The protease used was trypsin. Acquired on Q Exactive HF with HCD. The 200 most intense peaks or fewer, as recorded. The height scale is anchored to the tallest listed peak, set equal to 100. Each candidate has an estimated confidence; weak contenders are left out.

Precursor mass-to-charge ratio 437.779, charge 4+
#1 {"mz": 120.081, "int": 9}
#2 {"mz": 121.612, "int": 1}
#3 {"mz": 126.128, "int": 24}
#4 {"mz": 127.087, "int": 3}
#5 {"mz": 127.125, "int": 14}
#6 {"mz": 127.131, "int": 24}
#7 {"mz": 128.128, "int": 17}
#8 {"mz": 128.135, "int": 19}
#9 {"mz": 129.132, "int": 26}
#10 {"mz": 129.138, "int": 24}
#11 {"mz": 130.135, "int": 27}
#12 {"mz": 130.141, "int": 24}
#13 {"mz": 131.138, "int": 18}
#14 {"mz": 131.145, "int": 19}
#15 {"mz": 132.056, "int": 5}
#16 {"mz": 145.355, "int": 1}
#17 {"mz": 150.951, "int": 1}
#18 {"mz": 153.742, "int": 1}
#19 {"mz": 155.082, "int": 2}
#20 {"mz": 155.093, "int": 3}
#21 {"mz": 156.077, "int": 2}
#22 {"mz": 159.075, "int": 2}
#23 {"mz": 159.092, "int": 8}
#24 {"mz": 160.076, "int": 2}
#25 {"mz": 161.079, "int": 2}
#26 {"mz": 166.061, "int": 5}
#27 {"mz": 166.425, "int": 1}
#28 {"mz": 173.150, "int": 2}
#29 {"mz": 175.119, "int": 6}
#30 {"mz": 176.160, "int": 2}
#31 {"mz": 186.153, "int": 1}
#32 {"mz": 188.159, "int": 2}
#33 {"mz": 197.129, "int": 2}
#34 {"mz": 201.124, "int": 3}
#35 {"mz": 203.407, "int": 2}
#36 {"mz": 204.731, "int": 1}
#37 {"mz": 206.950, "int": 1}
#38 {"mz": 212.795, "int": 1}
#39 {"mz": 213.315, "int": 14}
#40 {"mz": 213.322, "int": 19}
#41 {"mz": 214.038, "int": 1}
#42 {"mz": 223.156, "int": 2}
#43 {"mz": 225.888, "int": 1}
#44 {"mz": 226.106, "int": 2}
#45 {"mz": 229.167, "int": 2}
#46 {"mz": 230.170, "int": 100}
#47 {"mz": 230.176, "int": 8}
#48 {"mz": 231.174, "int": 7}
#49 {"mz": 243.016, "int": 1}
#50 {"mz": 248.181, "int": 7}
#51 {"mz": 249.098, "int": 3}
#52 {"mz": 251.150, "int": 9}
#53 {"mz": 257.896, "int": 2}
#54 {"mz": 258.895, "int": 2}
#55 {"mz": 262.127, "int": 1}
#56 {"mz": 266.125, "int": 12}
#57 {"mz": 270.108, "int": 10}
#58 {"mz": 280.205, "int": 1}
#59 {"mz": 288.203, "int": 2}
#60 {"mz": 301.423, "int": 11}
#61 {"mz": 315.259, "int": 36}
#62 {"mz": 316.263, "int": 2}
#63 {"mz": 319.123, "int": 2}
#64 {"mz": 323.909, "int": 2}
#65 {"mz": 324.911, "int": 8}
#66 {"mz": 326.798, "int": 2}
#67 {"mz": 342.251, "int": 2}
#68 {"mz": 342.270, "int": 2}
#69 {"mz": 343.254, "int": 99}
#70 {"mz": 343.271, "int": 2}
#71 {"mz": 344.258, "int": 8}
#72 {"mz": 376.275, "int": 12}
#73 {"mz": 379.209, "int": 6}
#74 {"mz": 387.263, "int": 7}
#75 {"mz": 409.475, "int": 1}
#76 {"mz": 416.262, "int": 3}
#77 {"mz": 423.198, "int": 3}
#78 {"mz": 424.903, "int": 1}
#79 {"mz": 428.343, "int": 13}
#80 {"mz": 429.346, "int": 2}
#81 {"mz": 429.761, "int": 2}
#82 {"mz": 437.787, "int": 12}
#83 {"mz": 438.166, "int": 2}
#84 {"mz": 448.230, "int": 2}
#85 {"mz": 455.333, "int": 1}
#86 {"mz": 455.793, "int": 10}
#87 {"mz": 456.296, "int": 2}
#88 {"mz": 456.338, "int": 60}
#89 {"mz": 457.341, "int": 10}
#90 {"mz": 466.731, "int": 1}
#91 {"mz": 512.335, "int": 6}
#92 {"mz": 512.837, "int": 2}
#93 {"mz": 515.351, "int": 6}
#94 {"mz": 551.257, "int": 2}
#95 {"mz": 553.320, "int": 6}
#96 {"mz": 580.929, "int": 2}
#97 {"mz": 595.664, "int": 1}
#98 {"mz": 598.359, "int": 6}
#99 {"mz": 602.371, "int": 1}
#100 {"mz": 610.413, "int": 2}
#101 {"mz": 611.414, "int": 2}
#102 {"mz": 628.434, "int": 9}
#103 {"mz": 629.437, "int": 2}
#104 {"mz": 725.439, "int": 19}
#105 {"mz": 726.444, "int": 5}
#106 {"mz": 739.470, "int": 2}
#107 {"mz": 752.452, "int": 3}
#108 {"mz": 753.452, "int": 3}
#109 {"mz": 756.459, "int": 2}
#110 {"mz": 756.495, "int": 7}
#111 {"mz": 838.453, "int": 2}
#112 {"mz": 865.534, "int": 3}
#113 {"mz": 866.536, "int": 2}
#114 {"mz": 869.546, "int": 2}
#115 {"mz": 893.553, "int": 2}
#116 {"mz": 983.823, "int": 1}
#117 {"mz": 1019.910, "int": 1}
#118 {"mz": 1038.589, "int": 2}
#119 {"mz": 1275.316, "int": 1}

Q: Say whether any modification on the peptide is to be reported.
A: Yes. The peptide carries the following: a TMT 6/10/11-plex tag on the N-terminus and a TMT 6/10/11-plex tag on K11.

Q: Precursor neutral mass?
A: 1747.087 Da; that is (m/z − 1.00728) times 4.

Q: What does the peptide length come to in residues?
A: Peptide length = 11 residues.

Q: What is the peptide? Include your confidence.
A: [TMT6plex]-LLPGDIHQIRK[TMT6plex]
Conf.: confident, 99%
Alternative assignments: none close

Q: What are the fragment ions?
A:
ion	m/z
cleaved tag	230.17
b1	343.25
b2	456.34
a1	315.26
reporter ion	130.14
reporter ion	129.13
reporter ion	127.13
reporter ion	130.14
reporter ion	126.13
reporter ion	129.14
b5	725.44
reporter ion	131.15
reporter ion	128.14
reporter ion	131.14
reporter ion	128.13
reporter ion	127.13
a2	428.34
y1	376.28
internal-HQ	266.13
internal-PGD	270.11
b2 isotope	457.34
y5^2+	455.79
internal-IH	251.15
y3-NH3	628.43
b1 isotope	344.26
y4-NH3	756.50
cleaved tag isotope	231.17
y4^2+	387.26
y6^2+	512.34
y8^2+	598.36
internal-IHQ	379.21
y2-NH3	515.35
b5 isotope	726.44
internal-GDIH	423.20
internal-PG-CO	127.09
internal-IH-CO	223.16
y5-NH3	893.55
y6^2+ isotope	512.84
y3-NH3 isotope	629.44
b4	610.41
y5^2+ isotope	456.30
internal-PG	155.08
a1 isotope	316.26
a2 isotope	429.35

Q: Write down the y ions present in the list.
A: y1, y4, y5, y6 and y8.

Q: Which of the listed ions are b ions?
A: b1, b2, b4 and b5.

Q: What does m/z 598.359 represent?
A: m/z 598.359 represents y8^2+, namely the last 8 residues (GDIHQIRK), charge 2+.